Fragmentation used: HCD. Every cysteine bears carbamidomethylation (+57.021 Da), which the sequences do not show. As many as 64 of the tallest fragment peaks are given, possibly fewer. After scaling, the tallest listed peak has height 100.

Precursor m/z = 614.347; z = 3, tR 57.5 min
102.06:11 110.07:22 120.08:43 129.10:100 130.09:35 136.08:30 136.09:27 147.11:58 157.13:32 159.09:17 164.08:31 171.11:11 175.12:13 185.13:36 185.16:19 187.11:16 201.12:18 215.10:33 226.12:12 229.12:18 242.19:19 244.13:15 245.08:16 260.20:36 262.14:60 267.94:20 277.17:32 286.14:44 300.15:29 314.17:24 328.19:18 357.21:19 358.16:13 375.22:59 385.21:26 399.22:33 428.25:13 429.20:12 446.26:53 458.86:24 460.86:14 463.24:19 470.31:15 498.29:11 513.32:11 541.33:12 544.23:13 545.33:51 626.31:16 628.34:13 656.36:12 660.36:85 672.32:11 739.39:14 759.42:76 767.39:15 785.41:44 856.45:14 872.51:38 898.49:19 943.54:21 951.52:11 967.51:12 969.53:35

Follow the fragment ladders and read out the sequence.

The precursor is at m/z 614.347, its charge is 3+, and its neutral mass is 1840.019 Da.

Take water plus a proton (19.018) as the start and read the y series from the C-terminus:
y1 147.11: +128.09 = K
y2 262.14: +115.03 = D
y3 375.22: +113.08 = L/I
y4 446.26: +71.04 = A
y5 545.33: +99.07 = V
y6 660.36: +115.03 = D
y7 759.42: +99.06 = V
y8 872.51: +113.09 = L/I
y9 943.54: +71.03 = A
End of the y ladder to MH+: 897.49 = an open gap

The b series is read from the N-terminus and starts from a proton (1.007):
b2 242.19: +241.18 = a gap that could be K + L/I
b3 357.21: +115.02 = D
b5 541.33: +184.12 = a gap that could be A + L/I
b6 656.36: +115.03 = D
b7 785.41: +129.05 = E
b8 898.49: +113.08 = L/I
b9 969.53: +71.04 = A

Combined: <gap 241.18>D<gap 184.12>DELALVDVALDK. These steps give only the mass of each gap. Read L as L or I.

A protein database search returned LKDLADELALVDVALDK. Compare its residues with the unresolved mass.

LK weighs 241.179, for the gap of 241.18.
LA weighs 184.121, for the gap of 184.12.
Total: 1840.019 Da calculated, 1840.019 Da from the precursor.

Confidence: 99%
Explained peaks:
102.06 imm(E)
129.10 y(1)-H2O
130.09 y(1)-NH3
147.11 y(1)
157.13 internal LA-CO
171.11 internal VA
185.13 internal LA
187.11 internal VD-CO
201.12 internal DL-CO
215.10 internal VD
229.12 internal DL
242.19 b(2)
244.13 y(2)-H2O
245.08 internal DE
262.14 y(2)
286.14 internal DVA
300.15 internal DLA
314.17 internal ELA
328.19 internal LVD
357.21 b(3)
358.16 internal DEL
375.22 y(3)
385.21 internal VDVA
399.22 internal ALVD
428.25 y(4)-H2O
429.20 internal LADE
446.26 y(4)
541.33 b(5)
545.33 y(5)
656.36 b(6)
660.36 y(6)
759.42 y(7)
767.39 b(7)-H2O
785.41 b(7)
872.51 y(8)
898.49 b(8)
943.54 y(9)
969.53 b(9)